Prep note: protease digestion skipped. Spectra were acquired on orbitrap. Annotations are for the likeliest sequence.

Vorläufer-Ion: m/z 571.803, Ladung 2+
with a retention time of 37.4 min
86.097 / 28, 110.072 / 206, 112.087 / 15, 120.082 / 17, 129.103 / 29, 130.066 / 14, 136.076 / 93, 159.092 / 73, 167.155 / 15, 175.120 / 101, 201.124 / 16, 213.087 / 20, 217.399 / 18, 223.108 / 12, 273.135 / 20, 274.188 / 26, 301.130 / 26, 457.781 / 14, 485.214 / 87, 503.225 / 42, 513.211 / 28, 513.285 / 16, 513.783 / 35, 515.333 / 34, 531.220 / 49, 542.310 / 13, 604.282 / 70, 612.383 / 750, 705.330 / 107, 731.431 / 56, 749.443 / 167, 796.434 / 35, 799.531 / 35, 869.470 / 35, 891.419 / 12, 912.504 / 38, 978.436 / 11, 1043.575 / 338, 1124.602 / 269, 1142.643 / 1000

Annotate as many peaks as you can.
* 86.10 = immonium L/I
* 110.07 = immonium H
* 112.09 = immonium R-NH3
* 136.08 = immonium Y
* 175.12 = y1
* 213.09 = b2-H2O
* 503.23 = a4
* 513.21 = b4-H2O
* 515.33 = y5
* 531.22 = b4
* 612.38 = y6
* 749.44 = y7
* 912.50 = y8

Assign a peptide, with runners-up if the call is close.
ETYHPGAVIR (99%)

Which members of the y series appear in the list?
y1, y5, y6, y7 and y8.

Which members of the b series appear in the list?
b4.

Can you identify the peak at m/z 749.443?
Peak at m/z 749.443, assigned y7: the last 7 residues (HPGAVIR), charge 1+.